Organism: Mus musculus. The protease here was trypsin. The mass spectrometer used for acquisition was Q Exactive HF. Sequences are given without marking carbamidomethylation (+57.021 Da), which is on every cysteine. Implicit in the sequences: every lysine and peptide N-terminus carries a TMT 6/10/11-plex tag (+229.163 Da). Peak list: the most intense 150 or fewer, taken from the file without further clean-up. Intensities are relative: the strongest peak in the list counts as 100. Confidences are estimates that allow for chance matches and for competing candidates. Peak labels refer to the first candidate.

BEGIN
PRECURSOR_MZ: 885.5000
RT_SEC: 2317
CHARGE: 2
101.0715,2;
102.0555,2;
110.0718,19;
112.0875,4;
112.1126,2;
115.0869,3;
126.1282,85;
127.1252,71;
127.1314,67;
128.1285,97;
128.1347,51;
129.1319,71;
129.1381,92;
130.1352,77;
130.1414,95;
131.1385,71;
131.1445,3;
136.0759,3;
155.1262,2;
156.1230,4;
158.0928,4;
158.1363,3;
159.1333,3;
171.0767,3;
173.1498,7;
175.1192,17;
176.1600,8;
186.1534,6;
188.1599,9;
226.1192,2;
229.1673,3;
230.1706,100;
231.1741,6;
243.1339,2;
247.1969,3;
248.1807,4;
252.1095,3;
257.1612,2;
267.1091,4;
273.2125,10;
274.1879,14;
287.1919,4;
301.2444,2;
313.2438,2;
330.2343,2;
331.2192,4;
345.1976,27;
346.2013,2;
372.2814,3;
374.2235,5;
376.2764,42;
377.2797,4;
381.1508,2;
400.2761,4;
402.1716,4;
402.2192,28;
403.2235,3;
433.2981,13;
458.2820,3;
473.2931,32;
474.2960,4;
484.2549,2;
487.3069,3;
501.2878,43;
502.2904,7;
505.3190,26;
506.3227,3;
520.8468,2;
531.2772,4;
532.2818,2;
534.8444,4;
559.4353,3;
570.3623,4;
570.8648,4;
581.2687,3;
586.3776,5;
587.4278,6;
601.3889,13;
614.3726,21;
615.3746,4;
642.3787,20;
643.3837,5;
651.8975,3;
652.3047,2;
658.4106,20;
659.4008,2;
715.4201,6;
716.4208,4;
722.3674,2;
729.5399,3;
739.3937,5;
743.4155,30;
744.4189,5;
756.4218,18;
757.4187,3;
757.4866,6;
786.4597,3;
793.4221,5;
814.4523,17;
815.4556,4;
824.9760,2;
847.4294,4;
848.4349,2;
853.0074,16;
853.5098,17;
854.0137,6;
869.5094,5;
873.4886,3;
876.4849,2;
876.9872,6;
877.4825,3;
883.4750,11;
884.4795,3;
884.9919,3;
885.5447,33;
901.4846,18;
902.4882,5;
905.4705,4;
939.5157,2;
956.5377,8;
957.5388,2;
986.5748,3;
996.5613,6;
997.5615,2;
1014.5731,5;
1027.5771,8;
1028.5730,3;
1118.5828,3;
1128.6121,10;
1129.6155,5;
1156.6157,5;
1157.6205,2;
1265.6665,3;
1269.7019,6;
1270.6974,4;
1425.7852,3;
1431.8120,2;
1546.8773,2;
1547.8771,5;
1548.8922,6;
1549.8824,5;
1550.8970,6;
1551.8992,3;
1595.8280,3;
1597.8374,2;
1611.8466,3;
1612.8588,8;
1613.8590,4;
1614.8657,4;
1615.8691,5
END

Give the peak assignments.
| m/z | ion |
|---|---|
| 376.2764 | y1 +K |
| 505.3190 | y2 +E |
| 642.3787 | y3 +H |
| 756.4218 | y4 +N |
| 869.5094 | y5 +I |
| 956.5377 | y6 +S |
| 1027.5771 | y7 +A |
| 1156.6157 | y8 +E |
| 1269.7019 | y9 +I |
| 1425.7852 | y11 +GV |
| 345.1976 | b1 +D |
| 402.2192 | b2 +G |
| 501.2878 | b3 +V |
| 614.3726 | b4 +I |
| 743.4155 | b5 +E |
| 814.4523 | b6 +A |
| 901.4846 | b7 +S |
| 1014.5731 | b8 +I |
| 1128.6121 | b9 +N |
| 1265.6665 | b10 +H |
| 487.3069 | y2-H2O |
| 739.3937 | y4-NH3 |
| 939.5157 | y6-NH3 |
| 883.4750 | b7-H2O |
| 996.5613 | b8-H2O |
| 374.2235 | a2 |
| 473.2931 | a3 |
| 586.3776 | a4 |
| 715.4201 | a5 |
| 786.4597 | a6 |
| 873.4886 | a7 |
| 986.5748 | a8 |
| 876.4849 | precursor-H2O++ |
| 876.9872 | precursor-NH3++ |
| 243.1339 | int(IE) |
| 252.1095 | int(NH) |
| 267.1091 | int(HE) |
| 381.1508 | int(NHE) |
| 102.0555 | Imm-E |
| 110.0718 | Imm-H |
| 230.1706 | tag ion |
| 126.1282 | reporter |
| 127.1252 | reporter |
| 127.1314 | reporter |
| 128.1285 | reporter |
| 128.1347 | reporter |
| 129.1319 | reporter |
| 129.1381 | reporter |
| 130.1352 | reporter |
| 130.1414 | reporter |
| 131.1385 | reporter |
| 131.1445 | reporter |
| 231.1741 | tag ion isotope |
| 346.2013 | b1 isotope |
| 377.2797 | y1 isotope |
| 403.2235 | b2 isotope |
| 474.2960 | a3 isotope |
| 502.2904 | b3 isotope |
| 506.3227 | y2 isotope |
| 615.3746 | b4 isotope |
| 643.3837 | y3 isotope |
| 716.4208 | a5 isotope |
| 744.4189 | b5 isotope |
| 757.4187 | y4 isotope |
| 815.4556 | b6 isotope |
| 877.4825 | precursor-NH3++ isotope |
| 884.4795 | b7-H2O isotope |
| 902.4882 | b7 isotope |
| 957.5388 | y6 isotope |
| 997.5615 | b8-H2O isotope |
| 1028.5730 | y7 isotope |
| 1129.6155 | b9 isotope |
| 1157.6205 | y8 isotope |
| 1270.6974 | y9 isotope |

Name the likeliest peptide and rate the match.
DGVIEASINHEK
ID confidence: very high, 99%

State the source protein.
26S proteasome non-ATPase regulatory subunit 3 (Psmd3, P14685), residues 440 to 451.

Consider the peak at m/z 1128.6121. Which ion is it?
The ion b9 gives the peak at m/z 1128.6121; it corresponds to the first 9 residues (DGVIEASIN), charge 1+.